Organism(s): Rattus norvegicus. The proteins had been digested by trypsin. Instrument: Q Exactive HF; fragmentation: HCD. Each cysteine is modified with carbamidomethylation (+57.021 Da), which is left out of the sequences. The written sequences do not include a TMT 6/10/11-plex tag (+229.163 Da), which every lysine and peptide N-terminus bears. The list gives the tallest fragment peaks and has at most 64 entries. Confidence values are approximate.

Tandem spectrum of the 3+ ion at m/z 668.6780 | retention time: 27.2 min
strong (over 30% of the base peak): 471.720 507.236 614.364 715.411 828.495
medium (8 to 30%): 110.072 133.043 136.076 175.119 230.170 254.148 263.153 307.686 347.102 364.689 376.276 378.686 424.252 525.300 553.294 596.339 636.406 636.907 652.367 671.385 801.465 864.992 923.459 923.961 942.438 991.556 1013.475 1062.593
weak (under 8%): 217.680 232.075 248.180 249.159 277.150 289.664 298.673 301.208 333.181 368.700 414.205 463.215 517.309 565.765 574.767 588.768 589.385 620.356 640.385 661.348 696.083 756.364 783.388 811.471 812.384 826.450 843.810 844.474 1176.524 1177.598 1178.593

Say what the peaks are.
175.119: y(1) +R
517.309: y(4) +TIQ
614.364: y(5) +P
307.686: y(5)²⁺
715.411: y(6) +T
828.495: y(7) +L
991.556: y(8) +Y
1062.593: y(9) +A
424.252: b(2) +GH
525.300: b(3) +T
263.153: b(3)²⁺
596.339: b(4) +A
298.673: b(4)²⁺
756.364: b(5) +C
378.686: b(5)²⁺
414.205: b(6)²⁺ +A
942.438: b(7) +D
471.720: b(7)²⁺
1013.475: b(8) +A
507.236: b(8)²⁺
1176.524: b(9) +Y
588.768: b(9)²⁺
811.471: y(7)-NH3
254.148: b(3)-H2O²⁺
289.664: b(4)-H2O²⁺
232.075: internal AC
347.102: internal CAD
110.072: imm H
133.043: imm C(cam)
136.076: imm Y
230.170: tag ion

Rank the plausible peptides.
GHTACADAYLTPTIQR (almost certain)

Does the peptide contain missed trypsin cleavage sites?
It has none.

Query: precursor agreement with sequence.
Taking 668.6772 as the calculated m/z, the error equals +1.2 ppm.

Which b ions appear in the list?
b2, b3, b4, b5, b6, b7, b8 and b9.

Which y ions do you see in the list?
y1, y4, y5, y6, y7, y8 and y9.